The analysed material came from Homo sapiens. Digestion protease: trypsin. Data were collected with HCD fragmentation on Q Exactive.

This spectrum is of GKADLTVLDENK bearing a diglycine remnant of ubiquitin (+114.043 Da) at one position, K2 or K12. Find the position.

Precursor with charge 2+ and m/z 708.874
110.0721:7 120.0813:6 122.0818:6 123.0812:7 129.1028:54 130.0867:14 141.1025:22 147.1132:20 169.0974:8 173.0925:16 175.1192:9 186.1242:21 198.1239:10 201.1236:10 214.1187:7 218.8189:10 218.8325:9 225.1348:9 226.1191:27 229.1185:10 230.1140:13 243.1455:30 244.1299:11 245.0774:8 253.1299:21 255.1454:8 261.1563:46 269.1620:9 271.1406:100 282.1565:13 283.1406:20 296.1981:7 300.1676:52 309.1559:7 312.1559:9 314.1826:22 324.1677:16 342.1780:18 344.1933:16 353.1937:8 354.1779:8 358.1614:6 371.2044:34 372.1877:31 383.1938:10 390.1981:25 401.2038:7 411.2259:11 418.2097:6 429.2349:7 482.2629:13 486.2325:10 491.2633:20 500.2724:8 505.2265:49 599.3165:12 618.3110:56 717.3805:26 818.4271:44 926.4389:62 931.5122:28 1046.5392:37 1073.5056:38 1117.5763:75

site: K2 | peptide: GK(+114.04)ADLTVLDENK. Looking at b2+ at 300.1676, y5+ at 618.3110 and y10+ at 1117.5763, the match is with K2, not with K12.

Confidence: 0.99
Fragment matches: 147.1132 y1+; 261.1563 y2+; 390.1981 y3+; 505.2265 y4+; 618.3110 y5+; 717.3805 y6+; 818.4271 y7+; 931.5122 y8+; 1046.5392 y9+; 1117.5763 y10+; 300.1676 b2+; 371.2044 b3+; 486.2325 b4+; 599.3165 b5+; 129.1028 y1-H2O+; 130.0867 y1-NH3+; 243.1455 y2-H2O+; 244.1299 y2-NH3+; 372.1877 y3-H2O+; 401.2038 y7-NH3++; 282.1565 b2-H2O+; 283.1406 b2-NH3+; 353.1937 b3-H2O+; 354.1779 b3-NH3+; 201.1236 TV internal; 229.1185 DL internal; 245.0774 DE internal; 314.1826 K(+114.04)A internal; 358.1614 LDE internal; 429.2349 DLTV internal